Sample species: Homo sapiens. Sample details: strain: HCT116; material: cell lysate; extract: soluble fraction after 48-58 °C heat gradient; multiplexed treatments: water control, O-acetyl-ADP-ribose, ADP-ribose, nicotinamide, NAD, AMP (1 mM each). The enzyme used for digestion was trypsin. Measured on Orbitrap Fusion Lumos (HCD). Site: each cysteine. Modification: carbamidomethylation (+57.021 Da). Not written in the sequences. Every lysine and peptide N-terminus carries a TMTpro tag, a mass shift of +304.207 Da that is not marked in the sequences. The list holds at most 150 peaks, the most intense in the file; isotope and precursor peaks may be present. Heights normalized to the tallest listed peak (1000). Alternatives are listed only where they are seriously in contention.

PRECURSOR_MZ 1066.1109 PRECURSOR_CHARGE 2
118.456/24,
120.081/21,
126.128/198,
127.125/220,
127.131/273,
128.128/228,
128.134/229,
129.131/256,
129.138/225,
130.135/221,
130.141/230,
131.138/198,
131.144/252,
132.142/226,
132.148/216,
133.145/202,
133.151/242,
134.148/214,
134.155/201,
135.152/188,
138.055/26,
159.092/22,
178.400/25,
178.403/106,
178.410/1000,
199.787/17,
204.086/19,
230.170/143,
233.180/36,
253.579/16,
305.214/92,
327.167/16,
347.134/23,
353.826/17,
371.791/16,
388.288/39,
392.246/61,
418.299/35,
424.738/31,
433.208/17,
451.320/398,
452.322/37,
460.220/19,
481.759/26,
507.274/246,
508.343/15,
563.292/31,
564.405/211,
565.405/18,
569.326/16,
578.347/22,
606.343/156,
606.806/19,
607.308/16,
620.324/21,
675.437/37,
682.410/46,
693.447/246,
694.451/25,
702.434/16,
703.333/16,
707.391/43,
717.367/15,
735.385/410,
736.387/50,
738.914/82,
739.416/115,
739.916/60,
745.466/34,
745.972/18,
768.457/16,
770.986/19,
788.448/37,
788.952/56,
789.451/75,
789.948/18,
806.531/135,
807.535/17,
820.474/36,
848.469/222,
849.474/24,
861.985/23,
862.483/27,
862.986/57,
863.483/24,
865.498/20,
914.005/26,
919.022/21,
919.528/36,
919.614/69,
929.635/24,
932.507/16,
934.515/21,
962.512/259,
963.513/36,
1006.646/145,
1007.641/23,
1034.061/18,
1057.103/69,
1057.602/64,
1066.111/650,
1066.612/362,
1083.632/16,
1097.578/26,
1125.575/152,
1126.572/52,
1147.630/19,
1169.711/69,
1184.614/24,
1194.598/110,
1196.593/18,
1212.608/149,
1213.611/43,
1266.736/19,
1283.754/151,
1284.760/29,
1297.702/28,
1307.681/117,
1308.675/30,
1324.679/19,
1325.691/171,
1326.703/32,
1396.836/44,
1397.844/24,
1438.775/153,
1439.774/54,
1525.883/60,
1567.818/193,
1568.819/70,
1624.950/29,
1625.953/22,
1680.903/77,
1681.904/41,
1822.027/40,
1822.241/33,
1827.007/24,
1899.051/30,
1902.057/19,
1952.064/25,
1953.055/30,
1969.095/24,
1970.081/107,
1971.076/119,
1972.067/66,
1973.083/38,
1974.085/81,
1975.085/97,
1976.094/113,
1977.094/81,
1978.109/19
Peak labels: 451.320 [y(1)]; 564.405 [y(2)]; 693.447 [y(3)]; 806.531 [y(4)]; 919.614 [y(5)]; 1006.646 [y(6)]; 1169.711 [y(7)]; 1283.754 [y(8)]; 1396.836 [y(9)]; 1525.883 [y(10)]; 1624.950 [y(11)]; 392.246 [b(1)]; 507.274 [b(2)]; 606.343 [b(3)]; 735.385 [b(4)]; 848.469 [b(5)]; 962.512 [b(6)]; 1125.575 [b(7)]; 1212.608 [b(8)]; 1325.691 [b(9)]; 1438.775 [b(10)]; 1567.818 [b(11)]; 1680.903 [b(12)]; 675.437 [y(3)-18]; 1266.736 [y(8)-17]; 861.985 [y(12)-17^2]; 1194.598 [b(8)-18]; 1307.681 [b(9)-18]; 578.347 [a(3)]; 707.391 [a(4)]; 820.474 [a(5)]; 934.515 [a(6)]; 1097.578 [a(7)]; 1184.614 [a(8)]; 1297.702 [a(9)]; 1057.103 [p-18^2]; 1066.111 [p^2]; 305.214 [intact tag]; 126.128 [tag reporter]; 127.125 [tag reporter]; 127.131 [tag reporter]; 128.128 [tag reporter]; 128.134 [tag reporter]; 129.131 [tag reporter]; 129.138 [tag reporter]; 130.135 [tag reporter]; 130.141 [tag reporter]; 131.138 [tag reporter]; 131.144 [tag reporter]; 132.142 [tag reporter]; 132.148 [tag reporter]; 133.145 [tag reporter]; 133.151 [tag reporter]; 134.148 [tag reporter]; 134.155 [tag reporter]; 135.152 [tag reporter]; 452.322 [y(1) M+1]; 565.405 [y(2) M+1]; 694.451 [y(3) M+1]; 736.387 [b(4) M+1]; 807.535 [y(4) M+1]; 849.474 [b(5) M+1]; 862.483 [y(12)-17^2 M+1]; 963.513 [b(6) M+1]; 1007.641 [y(6) M+1]; 1057.602 [p-18^2 M+1]; 1066.612 [p^2 M+1]; 1126.572 [b(7) M+1]; 1213.611 [b(8) M+1]; 1284.760 [y(8) M+1]; 1308.675 [b(9)-18 M+1]; 1326.703 [b(9) M+1]; 1397.844 [y(9) M+1]; 1439.774 [b(10) M+1]; 1568.819 [b(11) M+1]; 1625.953 [y(11) M+1]; 1681.904 [b(12) M+1]
Ranked matches:
#1 SDVEINYSLIEIK [near certain]
Calculated mass: 2130.2069 Da
Precursor error: +0.1 ppm
Intensity explained: 73%
Bond coverage: 12 of 12
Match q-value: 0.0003
Order not shown by the fragments: none